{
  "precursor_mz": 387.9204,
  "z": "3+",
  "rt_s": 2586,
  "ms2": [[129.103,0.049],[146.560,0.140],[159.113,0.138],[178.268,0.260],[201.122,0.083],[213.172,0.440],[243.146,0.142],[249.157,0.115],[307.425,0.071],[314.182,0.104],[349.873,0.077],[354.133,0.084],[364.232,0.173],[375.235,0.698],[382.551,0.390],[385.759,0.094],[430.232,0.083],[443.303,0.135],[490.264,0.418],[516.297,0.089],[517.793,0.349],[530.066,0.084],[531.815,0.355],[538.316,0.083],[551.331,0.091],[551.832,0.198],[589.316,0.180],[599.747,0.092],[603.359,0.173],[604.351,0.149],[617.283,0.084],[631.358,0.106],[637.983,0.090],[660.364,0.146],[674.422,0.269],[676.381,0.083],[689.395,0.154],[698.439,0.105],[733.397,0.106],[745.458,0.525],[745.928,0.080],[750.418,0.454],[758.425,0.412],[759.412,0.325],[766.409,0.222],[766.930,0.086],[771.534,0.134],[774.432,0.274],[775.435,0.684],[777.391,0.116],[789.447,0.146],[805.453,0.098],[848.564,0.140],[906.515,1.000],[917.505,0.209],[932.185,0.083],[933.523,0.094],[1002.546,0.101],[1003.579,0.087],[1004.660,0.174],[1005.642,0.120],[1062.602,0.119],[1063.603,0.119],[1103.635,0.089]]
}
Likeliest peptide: YIVLITKRR - more likely than not, 80%; anything else - less likely, 20%
Interpreted peaks: 443.30 (z3), 385.76 (z6^2), 848.56 (c7), 1004.66 (c8), 249.16 (a2)

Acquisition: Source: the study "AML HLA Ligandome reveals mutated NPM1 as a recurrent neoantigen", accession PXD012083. Sample: Homo sapiens. The sample: clinical group: acute myeloid leukemia; extract: HLA-bound peptides (immunoprecipitation). No protease step here; the peptides were measured undigested. These are EThcD spectra.